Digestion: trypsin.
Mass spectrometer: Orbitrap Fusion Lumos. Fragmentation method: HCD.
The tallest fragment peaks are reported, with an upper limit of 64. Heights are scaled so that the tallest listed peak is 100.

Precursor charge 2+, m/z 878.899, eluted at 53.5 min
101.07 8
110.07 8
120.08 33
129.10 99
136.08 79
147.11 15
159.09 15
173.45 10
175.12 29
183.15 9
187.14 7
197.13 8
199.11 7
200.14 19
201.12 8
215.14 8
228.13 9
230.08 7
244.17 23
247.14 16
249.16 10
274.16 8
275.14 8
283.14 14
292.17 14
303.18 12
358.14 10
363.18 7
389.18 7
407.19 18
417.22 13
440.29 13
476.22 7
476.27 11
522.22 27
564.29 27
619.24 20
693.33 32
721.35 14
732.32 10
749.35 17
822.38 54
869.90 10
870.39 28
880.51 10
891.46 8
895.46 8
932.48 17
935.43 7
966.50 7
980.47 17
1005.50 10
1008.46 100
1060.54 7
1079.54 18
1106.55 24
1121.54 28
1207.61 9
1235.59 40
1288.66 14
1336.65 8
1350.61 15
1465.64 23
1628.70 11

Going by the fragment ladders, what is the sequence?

Since the precursor at m/z 878.899 has charge 2+, its neutral mass is 1755.783 Da.

y series, reading in from the C-terminus, initial value water plus a proton (19.018):
y1 175.12: +156.10 = R
y ion 303.18: +128.06 = a gap (could be Q, or A + G, in either order)
y ion 417.22: +114.04 = N
y ion 564.29: +147.07 = F
y ion 693.33: +129.04 = E
y ion 822.38: +129.05 = E
y ion 1008.46: +186.08 = W
y ion 1121.54: +113.08 = L/I
y ion 1235.59: +114.05 = N
y ion 1350.61: +115.02 = D
y ion 1465.64: +115.03 = D
y ion 1628.70: +163.06 = Y
Subtract the last y ion from the whole peptide (MH+): 128.09 = K

Start at 1.007 (a proton) and follow the b series from the N-terminus:
b2 292.17: +291.16 = a gap (could be K + Y, in either order)
b3 407.19: +115.02 = D
b4 522.22: +115.03 = D
b6 749.35: +227.13 = a gap (could be A + R, or L/I + N, or Q + V, in either order)
b7 935.43: +186.08 = W

Putting the steps together: KYDDNLWEEFN{128.06}R. This is not a full sequence. L is written for L/I.

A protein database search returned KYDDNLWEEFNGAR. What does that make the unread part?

128.06 Da is GA, whose residues add up to 128.059.
The peptide's calculated mass is 1755.785 Da.

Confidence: 99%
Fragment annotation: 1008.46: y8; 136.08: imm Y; 822.38: y7; 1235.59: y10; 120.08: imm F; 693.33: y6; 175.12: y1; 870.39: precursor-NH3^2+; 1121.54: y9; 564.29: y5; 522.22: b4; 1465.64: y12; 619.24: b5-NH3; 200.14: int(NL-CO); 407.19: b3; 749.35: b6; 159.09: imm W; 1350.61: y11; 292.17: b2; 721.35: a6; 417.22: y4; 303.18: y3; 1628.70: y13; 732.32: b6-NH3; 869.90: precursor-H2O^2+; 228.13: int(NL); 275.14: b2-NH3; 274.16: b2-H2O; 935.43: b7; 389.18: b3-H2O; 230.08: int(DN)